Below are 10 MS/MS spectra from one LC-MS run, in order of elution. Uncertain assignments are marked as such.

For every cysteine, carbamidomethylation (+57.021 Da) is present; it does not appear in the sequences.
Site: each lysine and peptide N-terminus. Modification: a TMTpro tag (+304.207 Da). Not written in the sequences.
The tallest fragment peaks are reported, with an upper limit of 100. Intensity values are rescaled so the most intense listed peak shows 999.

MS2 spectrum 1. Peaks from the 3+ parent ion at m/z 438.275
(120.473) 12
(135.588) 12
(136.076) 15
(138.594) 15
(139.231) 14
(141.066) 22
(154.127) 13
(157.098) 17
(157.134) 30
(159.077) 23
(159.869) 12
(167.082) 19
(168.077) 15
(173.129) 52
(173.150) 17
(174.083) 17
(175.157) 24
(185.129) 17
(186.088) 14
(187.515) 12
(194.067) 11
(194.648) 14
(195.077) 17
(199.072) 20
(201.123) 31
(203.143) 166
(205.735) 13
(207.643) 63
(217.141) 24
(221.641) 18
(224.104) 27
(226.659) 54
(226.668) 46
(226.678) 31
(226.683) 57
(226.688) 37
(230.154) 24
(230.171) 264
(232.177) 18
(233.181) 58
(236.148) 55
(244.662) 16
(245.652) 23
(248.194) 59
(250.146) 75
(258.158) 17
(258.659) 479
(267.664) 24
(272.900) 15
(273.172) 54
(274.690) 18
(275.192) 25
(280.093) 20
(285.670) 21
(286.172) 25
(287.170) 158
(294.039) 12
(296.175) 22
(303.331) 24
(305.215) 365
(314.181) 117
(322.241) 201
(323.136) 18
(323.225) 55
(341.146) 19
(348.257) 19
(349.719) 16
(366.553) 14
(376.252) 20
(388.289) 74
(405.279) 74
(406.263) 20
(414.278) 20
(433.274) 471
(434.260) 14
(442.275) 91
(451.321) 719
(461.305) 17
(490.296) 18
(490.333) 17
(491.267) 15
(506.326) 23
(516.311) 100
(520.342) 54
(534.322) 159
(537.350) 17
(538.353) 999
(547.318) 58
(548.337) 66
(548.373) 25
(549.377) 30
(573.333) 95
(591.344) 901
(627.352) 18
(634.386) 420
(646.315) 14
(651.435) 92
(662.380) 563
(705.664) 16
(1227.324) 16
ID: QTGALSK
P(correct): 98%
Fragment matches: int TG-H2O at 141.066, int AL-CO at 157.134, int TG at 159.077, int LS-CO at 173.129, int AL at 185.129, int LS at 201.123, tag ion at 305.215, a1 at 405.279, b1 at 433.274, y1 at 451.321, a2 at 506.326, b2-H2O at 516.311, y2-H2O at 520.342, b2 at 534.322, y2 at 538.353, b3-H2O at 573.333, b3 at 591.344, a4 at 634.386, y3 at 651.435, b4 at 662.380

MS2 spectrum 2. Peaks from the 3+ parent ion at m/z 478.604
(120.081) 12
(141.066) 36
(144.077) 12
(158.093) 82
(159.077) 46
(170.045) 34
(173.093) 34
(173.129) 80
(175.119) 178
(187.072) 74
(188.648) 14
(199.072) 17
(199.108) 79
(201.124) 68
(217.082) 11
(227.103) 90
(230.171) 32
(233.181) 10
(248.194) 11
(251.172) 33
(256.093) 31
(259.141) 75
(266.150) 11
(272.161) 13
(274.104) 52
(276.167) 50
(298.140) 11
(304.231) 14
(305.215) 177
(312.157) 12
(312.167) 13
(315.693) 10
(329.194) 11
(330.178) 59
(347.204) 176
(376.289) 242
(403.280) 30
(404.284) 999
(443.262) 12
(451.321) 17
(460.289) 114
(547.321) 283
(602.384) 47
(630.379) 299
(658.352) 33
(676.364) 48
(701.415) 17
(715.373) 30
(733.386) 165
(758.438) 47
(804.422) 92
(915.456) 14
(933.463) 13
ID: VPEAGESLATR
P(correct): 99%
Fragment matches: y1-NH3 at 158.093, int GE-CO at 159.077, int AT at 173.093, int SL-CO at 173.129, y1 at 175.119, int GE at 187.072, int ES-H2O at 199.072, int PE-CO at 199.108, int SL at 201.124, int ES at 217.082, int PE at 227.103, int GES-H2O at 256.093, y2-NH3 at 259.141, int SLA at 272.161, int GES at 274.104, y2 at 276.167, int PEA at 298.140, tag ion at 305.215, y3-H2O at 329.194, y3-NH3 at 330.178, y3 at 347.204, a1 at 376.289, b1 at 404.284, y4-NH3 at 443.262, y4 at 460.289, y5 at 547.321, a3 at 602.384, b3 at 630.379, y6-H2O at 658.352, y6 at 676.364, b4 at 701.415, y7-H2O at 715.373, y7 at 733.386, b5 at 758.438, y8 at 804.422, y9-H2O at 915.456, y9 at 933.463

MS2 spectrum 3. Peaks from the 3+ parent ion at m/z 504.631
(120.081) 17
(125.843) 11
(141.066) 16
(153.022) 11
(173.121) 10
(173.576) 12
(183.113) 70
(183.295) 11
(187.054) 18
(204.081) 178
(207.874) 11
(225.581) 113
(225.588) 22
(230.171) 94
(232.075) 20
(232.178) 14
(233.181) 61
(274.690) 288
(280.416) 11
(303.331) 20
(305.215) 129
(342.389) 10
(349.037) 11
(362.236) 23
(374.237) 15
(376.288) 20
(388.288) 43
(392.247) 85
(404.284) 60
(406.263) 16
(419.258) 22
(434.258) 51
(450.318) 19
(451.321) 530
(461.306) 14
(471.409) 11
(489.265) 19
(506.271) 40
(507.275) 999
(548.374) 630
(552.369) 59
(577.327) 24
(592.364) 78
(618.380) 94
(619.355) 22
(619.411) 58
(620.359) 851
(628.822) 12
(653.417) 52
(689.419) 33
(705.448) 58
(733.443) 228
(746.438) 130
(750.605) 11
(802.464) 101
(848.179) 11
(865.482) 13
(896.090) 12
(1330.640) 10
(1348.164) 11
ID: SDLICAPK
P(correct): 99%
Fragment matches: int CA-CO at 204.081, int CA at 232.075, y2++ at 274.690, tag ion at 305.215, b1 at 392.247, y1 at 451.321, b2-H2O at 489.265, b2 at 507.275, y2 at 548.374, a3 at 592.364, y3 at 619.411, b3 at 620.359, a4 at 705.448, b4 at 733.443

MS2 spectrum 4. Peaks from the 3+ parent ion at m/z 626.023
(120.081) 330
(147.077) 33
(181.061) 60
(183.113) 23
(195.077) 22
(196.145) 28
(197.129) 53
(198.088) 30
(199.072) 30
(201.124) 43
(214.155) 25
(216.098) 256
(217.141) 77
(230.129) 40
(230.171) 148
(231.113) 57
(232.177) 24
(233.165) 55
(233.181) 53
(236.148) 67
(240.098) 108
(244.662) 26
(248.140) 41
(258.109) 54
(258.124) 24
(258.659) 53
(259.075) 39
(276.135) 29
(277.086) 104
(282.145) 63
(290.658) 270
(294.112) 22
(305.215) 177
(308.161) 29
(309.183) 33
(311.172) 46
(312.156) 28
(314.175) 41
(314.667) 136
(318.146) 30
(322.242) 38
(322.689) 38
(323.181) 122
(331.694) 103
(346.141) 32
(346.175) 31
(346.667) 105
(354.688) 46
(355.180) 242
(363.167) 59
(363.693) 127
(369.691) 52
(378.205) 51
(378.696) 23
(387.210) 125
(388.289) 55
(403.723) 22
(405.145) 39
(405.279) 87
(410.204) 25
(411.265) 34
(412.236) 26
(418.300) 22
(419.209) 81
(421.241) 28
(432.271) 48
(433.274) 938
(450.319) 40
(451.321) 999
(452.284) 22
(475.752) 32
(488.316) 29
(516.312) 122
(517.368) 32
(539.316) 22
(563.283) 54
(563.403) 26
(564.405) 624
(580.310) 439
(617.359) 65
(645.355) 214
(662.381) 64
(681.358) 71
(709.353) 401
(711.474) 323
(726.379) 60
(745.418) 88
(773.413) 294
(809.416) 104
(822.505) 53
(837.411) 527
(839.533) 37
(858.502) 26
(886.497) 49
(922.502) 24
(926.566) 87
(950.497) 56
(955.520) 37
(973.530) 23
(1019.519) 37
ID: QM[+15.9949]EQISQFLK
P(correct): 99%
Fragment matches: imm(F) at 120.081, int IS-H2O at 183.113, int SQ-H2O at 198.088, int IS at 201.124, int SQ at 216.098, int EQ-H2O at 240.098, int QF-CO at 248.140, int EQ at 258.109, int M[+15.9949]E-H2O at 259.075, int QF at 276.135, int M[+15.9949]E at 277.086, tag ion at 305.215, int SQF at 363.167, int M[+15.9949]EQ at 405.145, a1 at 405.279, b1 at 433.274, y1 at 451.321, b2-CH4SO at 516.312, b2-NH3 at 563.283, y2 at 564.405, b2 at 580.310, b3-CH4SO at 645.355, a3 at 681.358, b3 at 709.353, y3 at 711.474, b4-CH4SO at 773.413, a4 at 809.416, y4-NH3 at 822.505, b4 at 837.411, y4 at 839.533, b5-CH4SO at 886.497, a5 at 922.502, y5 at 926.566, b5 at 950.497, b6-CH4SO at 973.530, b6-H2O at 1019.519

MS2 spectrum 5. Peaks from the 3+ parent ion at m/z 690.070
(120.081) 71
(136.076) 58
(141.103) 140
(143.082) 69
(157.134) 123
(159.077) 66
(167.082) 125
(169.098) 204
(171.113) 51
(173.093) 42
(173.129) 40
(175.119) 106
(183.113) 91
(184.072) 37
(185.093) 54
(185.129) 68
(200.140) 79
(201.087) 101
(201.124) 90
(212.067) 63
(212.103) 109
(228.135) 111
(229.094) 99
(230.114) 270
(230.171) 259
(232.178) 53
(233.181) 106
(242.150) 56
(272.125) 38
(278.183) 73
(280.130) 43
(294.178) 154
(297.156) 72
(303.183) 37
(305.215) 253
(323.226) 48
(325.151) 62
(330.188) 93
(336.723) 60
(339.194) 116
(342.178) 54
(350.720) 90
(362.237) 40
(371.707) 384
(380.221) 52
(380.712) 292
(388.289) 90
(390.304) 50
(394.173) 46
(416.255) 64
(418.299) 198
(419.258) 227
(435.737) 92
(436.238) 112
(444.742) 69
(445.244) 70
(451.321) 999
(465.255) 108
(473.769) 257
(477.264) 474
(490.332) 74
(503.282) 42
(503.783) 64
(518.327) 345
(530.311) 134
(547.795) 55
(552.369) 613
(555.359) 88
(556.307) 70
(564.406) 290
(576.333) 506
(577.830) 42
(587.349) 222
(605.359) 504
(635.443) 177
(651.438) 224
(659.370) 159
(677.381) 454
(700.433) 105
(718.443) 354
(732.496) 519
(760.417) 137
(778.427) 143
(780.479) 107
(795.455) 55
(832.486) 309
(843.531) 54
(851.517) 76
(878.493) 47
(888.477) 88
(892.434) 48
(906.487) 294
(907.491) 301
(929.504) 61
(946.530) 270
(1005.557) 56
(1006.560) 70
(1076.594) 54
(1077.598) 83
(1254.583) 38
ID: NVSLNNLSAAEVTK
P(correct): 99%
Fragment matches: int SAA-H2O at 212.103, int SAA at 230.114, int AAE at 272.125, tag ion at 305.215, int LNN at 342.178, b1 at 419.258, y1 at 451.321, a2 at 490.332, b2 at 518.327, y2 at 552.369, b3-H2O at 587.349, b3 at 605.359, y3 at 651.438, b4-H2O at 700.433, b4 at 718.443, y4 at 780.479, b5 at 832.486, y5 at 851.517, b6-NH3 at 929.504, b6 at 946.530

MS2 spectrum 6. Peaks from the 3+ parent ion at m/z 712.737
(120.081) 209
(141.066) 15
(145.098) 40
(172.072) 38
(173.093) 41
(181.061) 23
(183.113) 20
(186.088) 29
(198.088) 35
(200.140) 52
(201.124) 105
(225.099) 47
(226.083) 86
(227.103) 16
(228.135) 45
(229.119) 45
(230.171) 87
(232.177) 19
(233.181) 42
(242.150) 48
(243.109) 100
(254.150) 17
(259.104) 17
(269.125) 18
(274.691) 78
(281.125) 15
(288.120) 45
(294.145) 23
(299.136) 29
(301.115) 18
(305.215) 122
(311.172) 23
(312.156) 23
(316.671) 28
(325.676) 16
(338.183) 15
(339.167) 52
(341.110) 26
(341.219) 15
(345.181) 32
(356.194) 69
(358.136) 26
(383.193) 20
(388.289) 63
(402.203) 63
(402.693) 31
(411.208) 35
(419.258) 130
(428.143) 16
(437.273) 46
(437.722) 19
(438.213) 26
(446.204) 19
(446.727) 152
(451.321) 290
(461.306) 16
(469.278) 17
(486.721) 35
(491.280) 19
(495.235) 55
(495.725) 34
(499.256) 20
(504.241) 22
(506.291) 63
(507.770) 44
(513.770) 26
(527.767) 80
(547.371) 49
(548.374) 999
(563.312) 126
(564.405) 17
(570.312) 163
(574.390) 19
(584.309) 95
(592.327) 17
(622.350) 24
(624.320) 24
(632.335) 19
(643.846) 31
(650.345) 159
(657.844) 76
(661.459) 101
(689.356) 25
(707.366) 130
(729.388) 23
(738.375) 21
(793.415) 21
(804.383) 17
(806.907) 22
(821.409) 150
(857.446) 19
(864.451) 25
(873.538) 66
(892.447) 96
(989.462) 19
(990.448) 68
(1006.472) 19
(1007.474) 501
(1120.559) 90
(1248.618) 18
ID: NSGSGNADLQNLLPK
P(correct): 99%
Fragment matches: int GN at 172.072, int NA at 186.088, int NL-CO at 200.140, int DL-CO at 201.124, int NL at 228.135, int DL at 229.119, int LQ at 242.150, int QN at 243.109, int SGN at 259.104, y2++ at 274.691, int NAD at 301.115, tag ion at 305.215, int NLL at 341.219, int LQN at 356.194, int GNAD at 358.136, b1 at 419.258, y1 at 451.321, int LQNL at 469.278, b2 at 506.291, y2 at 548.374, b3 at 563.312, a4 at 622.350, b4-H2O at 632.335, b4 at 650.345, y3 at 661.459, b5-H2O at 689.356, b5 at 707.366, a6 at 793.415, b6-NH3 at 804.383, b6 at 821.409, a7 at 864.451, b7 at 892.447, b8-H2O at 989.462, b8-NH3 at 990.448, b8 at 1007.474, b9 at 1120.559, b10 at 1248.618

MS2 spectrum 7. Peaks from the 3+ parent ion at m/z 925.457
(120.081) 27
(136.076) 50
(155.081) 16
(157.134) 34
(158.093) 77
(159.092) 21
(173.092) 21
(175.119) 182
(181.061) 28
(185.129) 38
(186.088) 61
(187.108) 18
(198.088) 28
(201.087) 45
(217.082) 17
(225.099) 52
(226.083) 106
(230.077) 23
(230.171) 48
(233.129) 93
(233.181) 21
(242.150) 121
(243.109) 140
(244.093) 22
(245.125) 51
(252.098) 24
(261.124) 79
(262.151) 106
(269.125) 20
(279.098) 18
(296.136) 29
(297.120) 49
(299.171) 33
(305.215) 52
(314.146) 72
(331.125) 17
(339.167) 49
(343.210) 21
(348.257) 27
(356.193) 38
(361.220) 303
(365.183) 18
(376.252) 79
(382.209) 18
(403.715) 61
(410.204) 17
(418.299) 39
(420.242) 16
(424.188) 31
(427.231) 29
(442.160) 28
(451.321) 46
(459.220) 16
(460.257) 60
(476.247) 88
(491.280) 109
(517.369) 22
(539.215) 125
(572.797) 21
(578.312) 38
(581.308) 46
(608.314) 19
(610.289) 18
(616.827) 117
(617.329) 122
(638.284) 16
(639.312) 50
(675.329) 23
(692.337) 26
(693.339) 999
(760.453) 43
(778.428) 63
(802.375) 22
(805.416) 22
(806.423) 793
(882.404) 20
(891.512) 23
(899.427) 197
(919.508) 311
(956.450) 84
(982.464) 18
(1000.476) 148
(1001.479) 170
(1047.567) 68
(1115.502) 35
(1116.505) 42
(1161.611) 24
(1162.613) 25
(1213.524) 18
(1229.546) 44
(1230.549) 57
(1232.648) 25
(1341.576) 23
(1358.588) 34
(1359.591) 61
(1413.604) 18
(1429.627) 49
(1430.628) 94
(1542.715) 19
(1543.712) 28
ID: ADSDILQNALAENDTPYYDVSR
P(correct): 99%
Fragment matches: imm(Y) at 136.076, int AL-CO at 157.134, y1-NH3 at 158.093, int AE-CO at 173.092, y1 at 175.119, int AL at 185.129, int NA at 186.088, int VS at 187.108, int AE at 201.087, int DT at 217.082, int EN-H2O at 226.083, int ND at 230.077, int PY-CO at 233.129, int LQ at 242.150, int QN at 243.109, int EN at 244.093, y2-NH3 at 245.125, int PY at 261.124, y2 at 262.151, int YD at 279.098, int NAL at 299.171, tag ion at 305.215, int QNA at 314.146, int NDT at 331.125, y3-H2O at 343.210, a1 at 348.257, int LQN at 356.193, y3 at 361.220, b1 at 376.252, int PYY at 424.188, int LQNA at 427.231, int YYD at 442.160, y4-NH3 at 459.220, y4 at 476.247, b2 at 491.280, int PYYD at 539.215, b3 at 578.312, int PYYDV at 638.284, y5 at 639.312, b4-H2O at 675.329, b4 at 693.339, a5 at 778.428, y6 at 802.375, b5 at 806.423, y7-NH3 at 882.404, a6 at 891.512, y7 at 899.427, b6 at 919.508, y8-H2O at 982.464, y8 at 1000.476, y8 isotope at 1001.479, b7 at 1047.567, y9 at 1115.502, y9 isotope at 1116.505, b8 at 1161.611, b8 isotope at 1162.613, y10 at 1229.546, y10 isotope at 1230.549, b9 at 1232.648, y11 at 1358.588, y12 at 1429.627, y13 at 1542.715, y13 isotope at 1543.712

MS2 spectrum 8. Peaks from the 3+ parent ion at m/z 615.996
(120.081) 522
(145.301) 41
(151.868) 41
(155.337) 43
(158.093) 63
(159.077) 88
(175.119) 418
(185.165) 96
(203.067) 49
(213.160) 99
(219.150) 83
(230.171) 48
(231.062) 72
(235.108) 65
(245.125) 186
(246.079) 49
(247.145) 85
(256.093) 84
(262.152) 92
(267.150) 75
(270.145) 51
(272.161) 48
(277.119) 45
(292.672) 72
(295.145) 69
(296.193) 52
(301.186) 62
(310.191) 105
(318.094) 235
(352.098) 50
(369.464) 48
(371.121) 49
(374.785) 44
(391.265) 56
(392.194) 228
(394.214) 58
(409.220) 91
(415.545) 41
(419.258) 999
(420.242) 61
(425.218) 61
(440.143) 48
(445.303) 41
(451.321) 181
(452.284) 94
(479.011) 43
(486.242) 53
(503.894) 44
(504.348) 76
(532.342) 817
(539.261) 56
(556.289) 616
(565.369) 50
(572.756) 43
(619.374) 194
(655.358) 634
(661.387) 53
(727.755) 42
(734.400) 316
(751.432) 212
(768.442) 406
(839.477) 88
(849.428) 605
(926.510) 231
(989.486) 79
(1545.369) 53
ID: NLSDDASALVFFSR
P(correct): 99%
Fragment matches: imm(F) at 120.081, y1-NH3 at 158.093, int AS at 159.077, y1 at 175.119, int LV-CO at 185.165, int SD at 203.067, int LV at 213.160, int VF-CO at 219.150, int DD at 231.062, int FS at 235.108, y2-NH3 at 245.125, int VF at 247.145, y2 at 262.152, int FF-CO at 267.150, int SAL at 272.161, int FF at 295.145, int SDD at 318.094, a1 at 391.265, y3-NH3 at 392.194, int VFF at 394.214, y3 at 409.220, b1 at 419.258, y7++ at 420.242, a2 at 504.348, b2 at 532.342, y4-NH3 at 539.261, y4 at 556.289, b3 at 619.374, y5 at 655.358, b4 at 734.400, y6 at 768.442, y7 at 839.477, b5 at 849.428, y8 at 926.510, b7-H2O at 989.486

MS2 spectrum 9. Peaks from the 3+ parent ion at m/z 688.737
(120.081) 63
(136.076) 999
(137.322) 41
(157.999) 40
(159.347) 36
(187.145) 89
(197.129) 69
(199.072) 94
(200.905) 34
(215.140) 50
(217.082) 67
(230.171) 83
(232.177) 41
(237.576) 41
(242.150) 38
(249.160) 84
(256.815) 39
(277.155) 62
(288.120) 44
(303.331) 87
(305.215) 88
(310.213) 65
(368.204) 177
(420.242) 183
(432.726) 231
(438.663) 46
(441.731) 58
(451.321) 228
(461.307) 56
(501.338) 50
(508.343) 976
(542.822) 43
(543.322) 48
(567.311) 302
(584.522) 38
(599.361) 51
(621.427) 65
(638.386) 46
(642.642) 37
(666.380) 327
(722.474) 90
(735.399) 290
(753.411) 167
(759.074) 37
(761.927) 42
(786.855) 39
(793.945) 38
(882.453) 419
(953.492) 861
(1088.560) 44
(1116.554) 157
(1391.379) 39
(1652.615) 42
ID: DFVSEAYLLTLGK
P(correct): 60%
Competing matches: DFVSEAYLITLGK [35%]
The sequence fits with Ile and with Leu.
Fragment matches under the best match: imm(F) at 120.081, imm(Y) at 136.076, int LT-CO at 187.145, int LT-H2O at 197.129, int SE-H2O at 199.072, int LT at 215.140, int SE at 217.082, int YL-CO at 249.160, int YL at 277.155, int SEA at 288.120, tag ion at 305.215, b1 at 420.242, y1 at 451.321, y2 at 508.343, b2 at 567.311, y3 at 621.427, a3 at 638.386, b3 at 666.380, y4 at 722.474, b4-H2O at 735.399, b4 at 753.411, b5 at 882.453, b6 at 953.492, a7 at 1088.560, b7 at 1116.554

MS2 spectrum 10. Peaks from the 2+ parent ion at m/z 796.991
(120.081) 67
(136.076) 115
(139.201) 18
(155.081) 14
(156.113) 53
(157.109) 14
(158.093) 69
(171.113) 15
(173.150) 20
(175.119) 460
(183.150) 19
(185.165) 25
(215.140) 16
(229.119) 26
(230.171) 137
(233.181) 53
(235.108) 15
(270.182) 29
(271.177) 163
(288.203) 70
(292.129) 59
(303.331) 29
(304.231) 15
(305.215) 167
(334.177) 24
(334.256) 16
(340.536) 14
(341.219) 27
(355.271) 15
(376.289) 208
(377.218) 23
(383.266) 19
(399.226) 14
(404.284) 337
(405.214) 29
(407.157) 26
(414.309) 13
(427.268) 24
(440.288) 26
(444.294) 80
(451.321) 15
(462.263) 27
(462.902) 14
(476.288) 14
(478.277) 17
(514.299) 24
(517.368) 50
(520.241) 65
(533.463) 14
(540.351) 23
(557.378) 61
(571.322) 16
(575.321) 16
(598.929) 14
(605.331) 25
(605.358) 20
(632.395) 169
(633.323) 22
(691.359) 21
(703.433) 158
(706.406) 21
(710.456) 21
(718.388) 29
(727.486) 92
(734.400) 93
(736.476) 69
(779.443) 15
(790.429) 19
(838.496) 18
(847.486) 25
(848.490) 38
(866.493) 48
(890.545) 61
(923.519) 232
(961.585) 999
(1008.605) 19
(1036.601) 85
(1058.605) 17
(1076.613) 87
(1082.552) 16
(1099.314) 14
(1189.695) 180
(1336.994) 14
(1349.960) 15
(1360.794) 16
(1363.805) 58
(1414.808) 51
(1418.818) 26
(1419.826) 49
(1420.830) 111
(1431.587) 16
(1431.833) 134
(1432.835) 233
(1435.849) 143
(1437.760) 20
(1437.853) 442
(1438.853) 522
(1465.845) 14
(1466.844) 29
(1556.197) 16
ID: VLDAYGLLGVLR
P(correct): 99%
Fragment matches: imm(Y) at 136.076, y1-H2O at 157.109, y1-NH3 at 158.093, int GL at 171.113, y1 at 175.119, int LD at 229.119, int AY at 235.108, int LGV at 270.182, y2-NH3 at 271.177, y2 at 288.203, int AYG at 292.129, tag ion at 305.215, int YGL at 334.177, int GLLG at 341.219, a1 at 376.289, int LLGV at 383.266, b1 at 404.284, int AYGL at 405.214, int DAYG at 407.157, y4-NH3 at 427.268, y4 at 444.294, b2 at 517.368, y5-NH3 at 540.351, y5 at 557.378, b3 at 632.395, b4 at 703.433, y7-NH3 at 710.456, y7 at 727.486, a5 at 838.496, b5-H2O at 848.490, b5 at 866.493, y8 at 890.545, b6 at 923.519, y9 at 961.585, a7 at 1008.605, b7 at 1036.601, y10-H2O at 1058.605, y10 at 1076.613, y11 at 1189.695

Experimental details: The sample under study is from Rattus norvegicus. Sample conditions: material: whole brain. Digested with trypsin. Data were collected with HCD fragmentation on Orbitrap Fusion.